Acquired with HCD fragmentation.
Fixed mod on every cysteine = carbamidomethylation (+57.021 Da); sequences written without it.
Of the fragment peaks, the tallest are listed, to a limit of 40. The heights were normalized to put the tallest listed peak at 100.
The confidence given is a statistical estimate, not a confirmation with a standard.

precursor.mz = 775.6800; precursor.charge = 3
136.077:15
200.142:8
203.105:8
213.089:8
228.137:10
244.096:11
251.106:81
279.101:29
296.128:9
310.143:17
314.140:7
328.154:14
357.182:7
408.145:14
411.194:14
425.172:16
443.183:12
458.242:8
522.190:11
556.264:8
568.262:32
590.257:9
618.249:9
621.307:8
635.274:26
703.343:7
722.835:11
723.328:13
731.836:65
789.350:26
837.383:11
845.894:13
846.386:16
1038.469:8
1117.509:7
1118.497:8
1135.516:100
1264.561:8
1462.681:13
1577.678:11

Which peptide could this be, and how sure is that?
#1 DYENLIDPTEPSNSEYSHSK | very strong, 99%

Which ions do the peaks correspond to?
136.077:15 Imm-Y
200.142:8 NL-CO internal
203.105:8 ?
213.089:8 DP internal
228.137:10 NL internal
244.096:11 EN internal
251.106:81 a2
279.101:29 b2
296.128:9 DPT-H2O internal
310.143:17 PTE-H2O internal
314.140:7 DPT internal
328.154:14 PTE internal
357.182:7 ENL internal
408.145:14 b3
411.194:14 ?
425.172:16 ?
443.183:12 DPTE internal
458.242:8 y4
522.190:11 b4
556.264:8 ?
568.262:32 y10++
590.257:9 ?
618.249:9 b5-NH3
621.307:8 y5
635.274:26 b5
703.343:7 ?
722.835:11 y13-H2O++
723.328:13 y13-NH3++
731.836:65 y13++
789.350:26 y14++
837.383:11 y7
845.894:13 y15++
846.386:16 ?
1038.469:8 y9
1117.509:7 y10-H2O
1118.497:8 y10-NH3
1135.516:100 y10
1264.561:8 y11
1462.681:13 ?
1577.678:11 y14

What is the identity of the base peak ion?
You are looking at y10 at m/z 1135.516, which corresponds to the last 10 residues (PSNSEYSHSK), charge 1+.